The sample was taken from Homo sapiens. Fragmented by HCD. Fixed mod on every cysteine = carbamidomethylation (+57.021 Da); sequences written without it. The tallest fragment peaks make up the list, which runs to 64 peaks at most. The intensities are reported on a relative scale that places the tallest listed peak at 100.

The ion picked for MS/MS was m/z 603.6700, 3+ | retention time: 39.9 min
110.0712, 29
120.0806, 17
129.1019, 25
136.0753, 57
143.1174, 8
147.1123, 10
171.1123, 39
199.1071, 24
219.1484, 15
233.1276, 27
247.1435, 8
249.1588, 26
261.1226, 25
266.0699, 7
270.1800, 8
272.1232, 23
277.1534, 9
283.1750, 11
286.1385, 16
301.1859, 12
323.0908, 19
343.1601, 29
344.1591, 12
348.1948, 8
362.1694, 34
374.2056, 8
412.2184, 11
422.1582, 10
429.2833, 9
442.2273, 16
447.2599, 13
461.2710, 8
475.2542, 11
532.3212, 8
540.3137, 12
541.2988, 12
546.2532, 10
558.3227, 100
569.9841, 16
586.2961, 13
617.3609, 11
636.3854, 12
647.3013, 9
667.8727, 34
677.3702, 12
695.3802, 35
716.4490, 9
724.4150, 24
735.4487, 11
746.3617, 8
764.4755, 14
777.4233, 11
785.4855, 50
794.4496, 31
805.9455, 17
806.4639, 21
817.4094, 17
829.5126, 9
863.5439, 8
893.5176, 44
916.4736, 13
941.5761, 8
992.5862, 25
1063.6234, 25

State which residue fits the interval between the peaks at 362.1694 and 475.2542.
The residue matching the gap of 113.0848 is leucine or isoleucine (L/I), residue mass 113.0841.

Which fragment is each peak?
110.0712 is imm H | 136.0753 is imm Y | 171.1123 is a(2) | 199.1071 is b(2) | 233.1276 is int PY-CO | 249.1588 is int YL-CO | 261.1226 is int PY | 270.1800 is int VAV | 272.1232 is int GDV | 277.1534 is int YL | 283.1750 is int PGK | 286.1385 is int LGD | 343.1601 is int GDVA | 344.1591 is b(3)-H2O | 348.1948 is y(6)++ | 362.1694 is b(3) | 374.2056 is int PYL | 447.2599 is y(8)++ | 461.2710 is y(4) | 475.2542 is b(4) | 540.3137 is y(5)-H2O | 541.2988 is y(5)-NH3 | 546.2532 is int PYLGD | 558.3227 is y(5) | 569.9841 is y(16)+++ | 647.3013 is b(6) | 667.8727 is y(13)++ | 677.3702 is y(6)-H2O | 695.3802 is y(6) | 724.4150 is y(14)++ | 777.4233 is y(7)-NH3 | 794.4496 is y(7) | 805.9455 is y(15)++ | 817.4094 is b(8) | 893.5176 is y(8) | 916.4736 is b(9) | 992.5862 is y(9) | 1063.6234 is y(10)

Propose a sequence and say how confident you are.
TPYLGDVAVVVHPGKKE
Estimated confidence: 0.99
Alternative assignments: -